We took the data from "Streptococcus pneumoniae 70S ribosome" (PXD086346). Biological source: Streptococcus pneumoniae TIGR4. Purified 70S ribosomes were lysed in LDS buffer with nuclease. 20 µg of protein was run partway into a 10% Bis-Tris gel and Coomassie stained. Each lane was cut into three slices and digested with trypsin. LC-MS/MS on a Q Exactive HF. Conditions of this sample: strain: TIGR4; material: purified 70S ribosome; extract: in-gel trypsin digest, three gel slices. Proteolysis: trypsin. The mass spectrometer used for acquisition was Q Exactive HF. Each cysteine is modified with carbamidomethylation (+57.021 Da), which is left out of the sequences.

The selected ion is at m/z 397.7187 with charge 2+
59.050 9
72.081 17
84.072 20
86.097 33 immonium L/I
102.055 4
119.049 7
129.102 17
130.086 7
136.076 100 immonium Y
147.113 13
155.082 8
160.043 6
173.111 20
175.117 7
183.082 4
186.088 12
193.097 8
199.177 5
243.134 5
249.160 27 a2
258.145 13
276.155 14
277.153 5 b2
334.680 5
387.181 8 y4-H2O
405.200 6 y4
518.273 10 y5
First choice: IYITLGD, 0.80
Observed mass: 793.423 Da